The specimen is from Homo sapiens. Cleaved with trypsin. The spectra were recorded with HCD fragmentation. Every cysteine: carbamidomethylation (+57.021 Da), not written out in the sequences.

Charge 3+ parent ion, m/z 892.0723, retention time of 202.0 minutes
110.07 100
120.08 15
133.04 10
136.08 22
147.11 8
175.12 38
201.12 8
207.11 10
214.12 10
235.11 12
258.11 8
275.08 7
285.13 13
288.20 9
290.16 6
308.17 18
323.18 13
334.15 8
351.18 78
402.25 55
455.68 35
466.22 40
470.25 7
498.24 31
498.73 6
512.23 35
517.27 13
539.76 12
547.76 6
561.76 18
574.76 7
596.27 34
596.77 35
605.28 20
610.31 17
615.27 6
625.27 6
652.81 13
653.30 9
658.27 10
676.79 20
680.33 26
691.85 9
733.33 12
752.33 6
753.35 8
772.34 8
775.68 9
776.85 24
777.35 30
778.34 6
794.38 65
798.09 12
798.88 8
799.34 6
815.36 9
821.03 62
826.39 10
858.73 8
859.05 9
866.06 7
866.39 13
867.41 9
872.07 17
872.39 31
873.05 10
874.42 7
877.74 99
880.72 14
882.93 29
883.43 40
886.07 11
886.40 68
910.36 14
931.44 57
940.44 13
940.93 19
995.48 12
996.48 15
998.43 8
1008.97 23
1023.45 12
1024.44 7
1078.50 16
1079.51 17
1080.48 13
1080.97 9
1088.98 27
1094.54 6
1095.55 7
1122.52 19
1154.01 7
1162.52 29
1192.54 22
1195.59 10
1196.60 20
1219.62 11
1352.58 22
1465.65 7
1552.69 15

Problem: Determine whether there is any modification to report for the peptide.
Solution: Yes (carbamylation on the N-terminus).

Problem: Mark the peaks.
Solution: 175.12 [y1 +R] | 288.20 [y2 +L] | 402.25 [y3 +N] | 517.27 [y4 +D] | 680.33 [y5 +Y] | 794.38 [y6 +N] | 931.44 [y7 +H] | 466.22 [y7^2+] | 1078.50 [y8 +F] | 539.76 [y8^2+] | 1192.54 [y9 +N] | 596.77 [y9^2+] | 1352.58 [y10 +C] | 676.79 [y10^2+] | 1465.65 [y11 +L] | 733.33 [y11^2+] | 1552.69 [y12 +S] | 776.85 [y12^2+] | 826.39 [y13^2+ +V] | 882.93 [y14^2+ +L] | 940.44 [y15^2+ +D] | 1008.97 [y16^2+ +H] | 1088.98 [y17^2+ +C] | 1162.52 [y18^2+ +F] | 821.03 [y19^3+ +H] | 214.12 [b2 +[Carbamyl]-GI] | 351.18 [b3 +H] | 498.24 [b4 +F] | 910.36 [b7 +CHD] | 455.68 [b7^2+] | 1023.45 [b8 +L] | 512.23 [b8^2+] | 1122.52 [b9 +V] | 561.76 [b9^2+] | 605.28 [b10^2+ +S] | 872.39 [b14^2+] | 777.35 [y6-NH3] | 874.42 [y14-NH3^2+] | 1154.01 [y18-NH3^2+] | 596.27 [b10-H2O^2+] | 652.81 [b11-H2O^2+] | 323.18 [a3] | 470.25 [a4] | 886.07 [precursor-H2O^3+] | 886.40 [precursor-NH3^3+] | 201.12 [int SL] | 275.08 [int CN] | 285.13 [int HF] | 110.07 [immonium H] | 120.08 [immonium F] | 133.04 [immonium C(cam)] | 136.08 [immonium Y] | 883.43 [y14^2+ M+1] | 940.93 [y15^2+ M+1] | 1079.51 [y8 M+1]

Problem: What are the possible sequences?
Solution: [Carbamyl]-GIHFCHDLVSLCNFHNYDNLR, confident, 99%